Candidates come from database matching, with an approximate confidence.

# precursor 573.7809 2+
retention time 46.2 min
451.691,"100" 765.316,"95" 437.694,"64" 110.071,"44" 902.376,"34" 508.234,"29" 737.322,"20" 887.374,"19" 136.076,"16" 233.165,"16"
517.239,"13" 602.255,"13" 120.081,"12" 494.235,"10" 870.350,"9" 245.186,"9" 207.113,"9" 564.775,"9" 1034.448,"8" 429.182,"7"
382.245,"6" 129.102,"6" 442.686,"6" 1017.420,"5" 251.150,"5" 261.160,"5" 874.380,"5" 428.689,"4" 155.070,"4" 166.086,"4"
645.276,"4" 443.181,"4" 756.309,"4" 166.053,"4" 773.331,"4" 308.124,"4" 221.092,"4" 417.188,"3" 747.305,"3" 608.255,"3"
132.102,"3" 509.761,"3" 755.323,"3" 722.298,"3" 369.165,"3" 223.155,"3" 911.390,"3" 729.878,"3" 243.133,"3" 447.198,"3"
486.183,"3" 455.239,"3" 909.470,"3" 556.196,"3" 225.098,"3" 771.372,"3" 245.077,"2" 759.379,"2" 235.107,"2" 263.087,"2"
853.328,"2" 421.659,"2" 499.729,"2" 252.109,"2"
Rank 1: ERDSNYHLL
Probability correct: 0.98
Close rivals: none
Modifications: none
Backbone bonds with an ion: 4 of 8
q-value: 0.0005
Peak identities: H immonium = 110.071 | y1 = 132.102 | Y immonium = 136.076 | internal HL-CO = 223.155 | y2 = 245.186 | internal HL = 251.150 | y3 = 382.245 | b7-H2O^2 = 442.686 | b7-NH3^2 = 443.181 | b7^2 = 451.691 | b8^2 = 508.234 | prec-H2O^2 = 564.775 | b5 = 602.255 | a6 = 737.322 | b6-H2O = 747.305 | b6 = 765.316 | a7 = 874.380 | b7 = 902.376

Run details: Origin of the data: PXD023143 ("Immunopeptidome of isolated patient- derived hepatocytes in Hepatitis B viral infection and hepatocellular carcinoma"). Source species: Homo sapiens. Recorded for this sample: extract: HLA-I bound peptides (immunoprecipitation). Peptides analyzed as is, no protease digest. Instrument used: Orbitrap Fusion Lumos. Fragmentation used: HCD.